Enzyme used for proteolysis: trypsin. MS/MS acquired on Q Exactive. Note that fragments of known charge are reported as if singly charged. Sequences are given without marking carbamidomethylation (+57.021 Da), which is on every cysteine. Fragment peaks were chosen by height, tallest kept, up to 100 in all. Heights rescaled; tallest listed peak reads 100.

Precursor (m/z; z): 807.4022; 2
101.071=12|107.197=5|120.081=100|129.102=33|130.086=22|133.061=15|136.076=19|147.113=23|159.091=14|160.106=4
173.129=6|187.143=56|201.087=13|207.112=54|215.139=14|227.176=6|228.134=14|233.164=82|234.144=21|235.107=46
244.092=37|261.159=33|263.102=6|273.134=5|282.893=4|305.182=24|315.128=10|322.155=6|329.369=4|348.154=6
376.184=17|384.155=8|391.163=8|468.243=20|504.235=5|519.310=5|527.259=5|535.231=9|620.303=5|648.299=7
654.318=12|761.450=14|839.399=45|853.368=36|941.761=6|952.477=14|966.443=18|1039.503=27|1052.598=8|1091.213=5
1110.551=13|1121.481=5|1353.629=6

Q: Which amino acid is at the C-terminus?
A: Lysine, written K.

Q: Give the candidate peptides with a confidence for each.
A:
  LFDQASIGQWYASK (99%)

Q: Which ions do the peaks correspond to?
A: {"imm. Q": 101.071, "imm. F": 120.081, "y1-H2O": 129.102, "y1-NH3": 130.086, "imm. Y": 136.076, "y1": 147.113, "imm. W": 159.091, "int YA-CO": 207.112, "a2": 233.164, "y2": 234.144, "int YA": 235.107, "int DQ": 244.092, "b2": 261.159, "int FD": 263.102, "y3": 305.182, "int DQA": 315.128, "b3": 376.184, "y4": 468.243, "b4": 504.235, "y5": 654.318, "y7": 839.399, "y8": 952.477, "y9": 1039.503, "y10": 1110.551, "y12": 1353.629}

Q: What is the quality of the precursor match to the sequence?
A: Calculated m/z: 807.4016; error: +0.8 ppm.